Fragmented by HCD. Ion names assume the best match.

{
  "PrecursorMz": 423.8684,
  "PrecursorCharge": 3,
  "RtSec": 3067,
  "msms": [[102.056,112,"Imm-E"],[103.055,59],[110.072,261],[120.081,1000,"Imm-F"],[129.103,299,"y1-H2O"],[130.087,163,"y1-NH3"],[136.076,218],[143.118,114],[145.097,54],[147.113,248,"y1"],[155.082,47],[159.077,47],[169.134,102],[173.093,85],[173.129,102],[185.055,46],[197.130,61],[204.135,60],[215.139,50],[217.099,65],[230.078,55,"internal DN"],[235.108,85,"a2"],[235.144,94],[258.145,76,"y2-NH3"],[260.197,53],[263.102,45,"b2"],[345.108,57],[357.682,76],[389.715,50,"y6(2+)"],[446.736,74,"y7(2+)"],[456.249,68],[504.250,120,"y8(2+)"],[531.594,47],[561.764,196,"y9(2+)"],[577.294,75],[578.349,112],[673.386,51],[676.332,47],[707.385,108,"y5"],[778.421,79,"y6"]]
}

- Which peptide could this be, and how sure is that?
  FDDNAEFRQK, probability 0.99

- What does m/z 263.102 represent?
  m/z 263.102: b2, the first 2 residues (FD), charge 1+.

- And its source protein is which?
  Succinate--CoA ligase [GDP-forming] subunit beta, mitochondrial (SUCLG2, Q96I99), residues 262 to 271.